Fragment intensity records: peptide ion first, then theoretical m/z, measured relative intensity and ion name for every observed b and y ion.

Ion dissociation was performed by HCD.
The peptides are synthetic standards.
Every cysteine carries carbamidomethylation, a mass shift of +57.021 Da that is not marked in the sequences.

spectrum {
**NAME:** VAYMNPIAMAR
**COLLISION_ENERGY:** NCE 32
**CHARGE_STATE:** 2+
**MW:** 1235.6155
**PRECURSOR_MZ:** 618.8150
Peak: 658.37, Intensity: 9999 = y6
Peak: 772.41, Intensity: 5898 = y7
Peak: 903.45, Intensity: 3501 = y8
Peak: 334.18, Intensity: 2700 = b3
Peak: 1066.52, Intensity: 2199 = y9
Peak: 171.11, Intensity: 1600 = b2
Peak: 448.23, Intensity: 1100 = y4
Peak: 329.69, Intensity: 900 = y6++
Peak: 1137.55, Intensity: 800 = y10
Peak: 561.32, Intensity: 600 = y5
Peak: 175.12, Intensity: 500 = y1
Peak: 377.20, Intensity: 500 = y3
Peak: 246.16, Intensity: 400 = y2
Peak: 386.71, Intensity: 400 = y7++
Peak: 579.26, Intensity: 300 = b5
Peak: 465.22, Intensity: 100 = b4
}

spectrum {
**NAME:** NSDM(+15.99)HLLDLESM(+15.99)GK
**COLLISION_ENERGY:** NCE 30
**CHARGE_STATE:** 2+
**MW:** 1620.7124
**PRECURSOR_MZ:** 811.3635
Peak: 908.44, Intensity: 9999 = y8
Peak: 438.20, Intensity: 7221 = y4
Peak: 204.13, Intensity: 6113 = y2
Peak: 795.36, Intensity: 6113 = y7
Peak: 1021.52, Intensity: 6113 = y9
Peak: 601.20, Intensity: 5556 = b5
Peak: 680.33, Intensity: 5556 = y6
Peak: 714.29, Intensity: 5556 = b6
Peak: 1158.58, Intensity: 5556 = y10
Peak: 147.11, Intensity: 3889 = y1
Peak: 317.11, Intensity: 3889 = b3
Peak: 653.31, Intensity: 3889 = y11++
Peak: 942.40, Intensity: 3889 = b8
Peak: 1184.53, Intensity: 3332 = b10
Peak: 579.79, Intensity: 2221 = y10++
Peak: 710.83, Intensity: 2221 = y12++
Peak: 754.34, Intensity: 2221 = y13++
Peak: 202.08, Intensity: 1666 = b2
Peak: 464.14, Intensity: 1666 = b4
Peak: 567.24, Intensity: 1666 = y5
Peak: 827.37, Intensity: 1666 = b7
Peak: 1055.48, Intensity: 1666 = b9
}

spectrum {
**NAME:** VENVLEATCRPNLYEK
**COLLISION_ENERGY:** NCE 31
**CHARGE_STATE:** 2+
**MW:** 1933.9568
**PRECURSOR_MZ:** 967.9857
Peak: 343.16, Intensity: 9999 = b3
Peak: 1380.66, Intensity: 5600 = y11
Peak: 1493.74, Intensity: 5097 = y12
Peak: 1251.61, Intensity: 5000 = y10
Peak: 229.12, Intensity: 3601 = b2
Peak: 1180.58, Intensity: 2800 = y9
Peak: 442.23, Intensity: 2700 = b4
Peak: 439.22, Intensity: 2099 = y3
Peak: 853.93, Intensity: 1899 = y14++
Peak: 147.11, Intensity: 1700 = y1
Peak: 1079.53, Intensity: 1700 = y8
Peak: 763.40, Intensity: 1600 = y6
Peak: 276.16, Intensity: 1300 = y2
Peak: 747.37, Intensity: 1300 = y12++
Peak: 918.45, Intensity: 1100 = y15++
Peak: 1172.57, Intensity: 1000 = b10
Peak: 690.83, Intensity: 800 = y11++
Peak: 1659.82, Intensity: 800 = b14
Peak: 1592.81, Intensity: 700 = y13
Peak: 555.31, Intensity: 600 = b5
Peak: 626.31, Intensity: 600 = y10++
Peak: 796.91, Intensity: 500 = y13++
Peak: 919.50, Intensity: 500 = y7
Peak: 1383.67, Intensity: 500 = b12
Peak: 1706.85, Intensity: 500 = y14
Peak: 552.30, Intensity: 400 = y4
Peak: 684.36, Intensity: 400 = b6
Peak: 1496.75, Intensity: 400 = b13
Peak: 1788.86, Intensity: 400 = b15
}

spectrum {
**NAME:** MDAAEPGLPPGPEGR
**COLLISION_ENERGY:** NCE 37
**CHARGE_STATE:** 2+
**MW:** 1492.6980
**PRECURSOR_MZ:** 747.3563
Peak: 976.52, Intensity: 9999 = y10
Peak: 709.36, Intensity: 7001 = y7
Peak: 318.11, Intensity: 3401 = b3
Peak: 247.07, Intensity: 2500 = b2
Peak: 355.19, Intensity: 1800 = y7++
Peak: 612.31, Intensity: 1400 = y6
Peak: 389.15, Intensity: 900 = b4
Peak: 1105.56, Intensity: 800 = y11
Peak: 515.26, Intensity: 700 = y5
Peak: 232.14, Intensity: 600 = y2
Peak: 879.47, Intensity: 600 = y9
Peak: 175.12, Intensity: 500 = y1
Peak: 458.24, Intensity: 200 = y4
Peak: 822.45, Intensity: 200 = y8
Peak: 1247.64, Intensity: 200 = y13
}

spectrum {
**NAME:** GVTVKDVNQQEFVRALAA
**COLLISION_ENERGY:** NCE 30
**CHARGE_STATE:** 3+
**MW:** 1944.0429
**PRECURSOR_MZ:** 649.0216
Peak: 747.45, Intensity: 9999 = y7
Peak: 876.49, Intensity: 9110 = y8
Peak: 161.09, Intensity: 8222 = y2
Peak: 836.44, Intensity: 6664 = b15++
Peak: 157.10, Intensity: 4887 = b2
Peak: 813.45, Intensity: 4443 = b8
Peak: 699.40, Intensity: 3776 = b7
Peak: 1004.55, Intensity: 3776 = y9
Peak: 258.14, Intensity: 3554 = b3
Peak: 600.38, Intensity: 3110 = y6
Peak: 501.31, Intensity: 2888 = y5
Peak: 800.93, Intensity: 2666 = b14++
Peak: 894.98, Intensity: 2666 = y16++
Peak: 794.93, Intensity: 2444 = y14++
Peak: 844.46, Intensity: 2444 = y15++
Peak: 892.99, Intensity: 2221 = b16++
Peak: 471.26, Intensity: 1999 = b9++
Peak: 941.51, Intensity: 1777 = b9
Peak: 599.81, Intensity: 1555 = b11++
Peak: 535.29, Intensity: 1333 = b10++
Peak: 722.88, Intensity: 1333 = b13++
Peak: 357.21, Intensity: 1111 = b4
}

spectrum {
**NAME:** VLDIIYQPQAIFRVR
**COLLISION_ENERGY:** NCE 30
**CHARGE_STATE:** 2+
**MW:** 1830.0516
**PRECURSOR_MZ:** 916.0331
Peak: 752.44, Intensity: 9999 = y12++
Peak: 328.19, Intensity: 2380 = b3
Peak: 441.27, Intensity: 1904 = b4
Peak: 986.59, Intensity: 1904 = y8
Peak: 175.12, Intensity: 1428 = y1
Peak: 554.35, Intensity: 952 = b5
Peak: 809.96, Intensity: 952 = y13++
Peak: 1277.71, Intensity: 952 = y10
Peak: 557.83, Intensity: 476 = y9++
Peak: 639.36, Intensity: 476 = y10++
Peak: 1114.65, Intensity: 476 = y9
}

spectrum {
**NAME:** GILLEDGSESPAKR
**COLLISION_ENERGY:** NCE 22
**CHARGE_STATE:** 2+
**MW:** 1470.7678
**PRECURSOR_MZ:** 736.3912
Peak: 651.34, Intensity: 9999 = y12++
Peak: 284.20, Intensity: 9198 = b3
Peak: 831.43, Intensity: 8598 = y8
Peak: 1075.50, Intensity: 7402 = y10
Peak: 594.80, Intensity: 6899 = y11++
Peak: 946.46, Intensity: 6298 = y9
Peak: 641.35, Intensity: 3501 = b6
Peak: 558.34, Intensity: 3401 = y5
Peak: 397.28, Intensity: 3200 = b4
Peak: 1188.59, Intensity: 3000 = y11
Peak: 175.12, Intensity: 2400 = y1
Peak: 471.30, Intensity: 2199 = y4
Peak: 526.32, Intensity: 2099 = b5
Peak: 538.25, Intensity: 1899 = y10++
Peak: 171.11, Intensity: 1700 = b2
Peak: 687.38, Intensity: 1700 = y6
Peak: 774.41, Intensity: 1700 = y7
Peak: 1297.66, Intensity: 1000 = b13
Peak: 914.45, Intensity: 800 = b9
Peak: 1001.48, Intensity: 800 = b10
Peak: 1301.67, Intensity: 700 = y12
Peak: 785.40, Intensity: 600 = b8
Peak: 473.73, Intensity: 400 = y9++
Peak: 1169.57, Intensity: 400 = b12
}

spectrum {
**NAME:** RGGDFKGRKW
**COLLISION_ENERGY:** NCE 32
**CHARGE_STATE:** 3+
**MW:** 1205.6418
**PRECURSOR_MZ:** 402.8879
Peak: 386.18, Intensity: 9999 = b4
Peak: 546.31, Intensity: 5297 = y4
Peak: 411.24, Intensity: 2600 = y6++
Peak: 674.41, Intensity: 1200 = y5
Peak: 337.71, Intensity: 1000 = y5++
Peak: 533.25, Intensity: 800 = b5
Peak: 501.78, Intensity: 600 = b9++
Peak: 271.15, Intensity: 300 = b3
Peak: 205.10, Intensity: 200 = y1
Peak: 214.13, Intensity: 200 = b2
Peak: 333.19, Intensity: 200 = y2
Peak: 437.74, Intensity: 200 = b8++
Peak: 489.29, Intensity: 200 = y3
Peak: 273.66, Intensity: 100 = y4++
Peak: 525.78, Intensity: 100 = y9++
}

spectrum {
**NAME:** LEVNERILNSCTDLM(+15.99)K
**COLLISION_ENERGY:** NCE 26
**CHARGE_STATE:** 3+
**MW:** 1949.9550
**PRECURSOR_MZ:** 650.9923
Peak: 854.92, Intensity: 9999 = y14++
Peak: 243.13, Intensity: 4199 = b2
Peak: 805.39, Intensity: 3200 = y13++
Peak: 919.44, Intensity: 2300 = y15++
Peak: 984.41, Intensity: 800 = y8
Peak: 748.37, Intensity: 700 = y12++
Peak: 870.37, Intensity: 700 = y7
Peak: 623.31, Intensity: 500 = y5
Peak: 342.20, Intensity: 400 = b3
Peak: 407.23, Intensity: 400 = y3
Peak: 683.84, Intensity: 400 = y11++
Peak: 783.34, Intensity: 400 = y6
Peak: 427.74, Intensity: 300 = b7++
Peak: 741.39, Intensity: 300 = b6
Peak: 147.11, Intensity: 200 = y1
Peak: 294.15, Intensity: 200 = y2
Peak: 435.69, Intensity: 200 = y7++
Peak: 522.26, Intensity: 200 = y4
Peak: 967.56, Intensity: 200 = b8
Peak: 1081.60, Intensity: 200 = b9
Peak: 371.20, Intensity: 100 = b6++
Peak: 484.28, Intensity: 100 = b8++
Peak: 492.71, Intensity: 100 = y8++
Peak: 541.30, Intensity: 100 = b9++
}

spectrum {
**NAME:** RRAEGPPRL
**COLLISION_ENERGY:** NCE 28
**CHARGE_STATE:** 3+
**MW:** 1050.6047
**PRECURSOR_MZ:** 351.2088
Peak: 385.26, Intensity: 9999 = y3
Peak: 285.66, Intensity: 8700 = b5++
Peak: 539.33, Intensity: 7299 = y5
Peak: 482.31, Intensity: 4799 = y4
Peak: 257.15, Intensity: 4699 = b4++
Peak: 334.19, Intensity: 4699 = b6++
Peak: 241.66, Intensity: 2199 = y4++
Peak: 157.11, Intensity: 1500 = b2++
Peak: 132.10, Intensity: 1200 = y1
Peak: 334.69, Intensity: 1200 = y6++
Peak: 382.71, Intensity: 1100 = b7++
Peak: 668.37, Intensity: 1000 = y6
Peak: 739.41, Intensity: 1000 = y7
Peak: 288.20, Intensity: 500 = y2
Peak: 192.63, Intensity: 400 = b3++
Peak: 270.17, Intensity: 300 = y5++
Peak: 448.26, Intensity: 300 = y8++
}

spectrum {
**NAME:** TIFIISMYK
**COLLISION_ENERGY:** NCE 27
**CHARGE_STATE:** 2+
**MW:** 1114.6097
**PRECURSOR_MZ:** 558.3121
Peak: 901.49, Intensity: 9999 = y7
Peak: 215.14, Intensity: 3501 = b2
Peak: 641.33, Intensity: 2099 = y5
Peak: 754.42, Intensity: 1800 = y6
Peak: 528.25, Intensity: 900 = y4
Peak: 362.21, Intensity: 800 = b3
Peak: 451.25, Intensity: 400 = y7++
Peak: 310.18, Intensity: 300 = y2
Peak: 147.11, Intensity: 200 = y1
Peak: 441.22, Intensity: 200 = y3
Peak: 475.29, Intensity: 200 = b4
}

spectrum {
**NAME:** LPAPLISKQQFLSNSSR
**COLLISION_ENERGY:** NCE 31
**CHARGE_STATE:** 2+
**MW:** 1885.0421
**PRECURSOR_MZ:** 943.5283
Peak: 802.94, Intensity: 9999 = y14++
Peak: 1281.65, Intensity: 7997 = y11
Peak: 211.14, Intensity: 4399 = b2
Peak: 1066.53, Intensity: 3999 = y9
Peak: 886.99, Intensity: 3501 = y16++
Peak: 1394.74, Intensity: 2900 = y12
Peak: 938.47, Intensity: 2300 = y8
Peak: 1604.88, Intensity: 2300 = y14
Peak: 1194.62, Intensity: 2199 = y10
Peak: 1675.91, Intensity: 2099 = y15
Peak: 379.23, Intensity: 1999 = b4
Peak: 838.46, Intensity: 1999 = y15++
Peak: 492.32, Intensity: 1899 = b5
Peak: 282.18, Intensity: 1700 = b3
Peak: 550.26, Intensity: 1700 = y5
Peak: 810.41, Intensity: 1600 = y7
Peak: 175.12, Intensity: 1200 = y1
Peak: 663.34, Intensity: 1000 = y6
Peak: 697.87, Intensity: 1000 = y12++
Peak: 605.40, Intensity: 800 = b6
Peak: 1507.82, Intensity: 800 = y13
Peak: 641.33, Intensity: 700 = y11++
Peak: 349.18, Intensity: 500 = y3
Peak: 463.23, Intensity: 500 = y4
Peak: 597.81, Intensity: 500 = y10++
Peak: 754.41, Intensity: 500 = y13++
Peak: 820.53, Intensity: 300 = b8
Peak: 262.15, Intensity: 200 = y2
}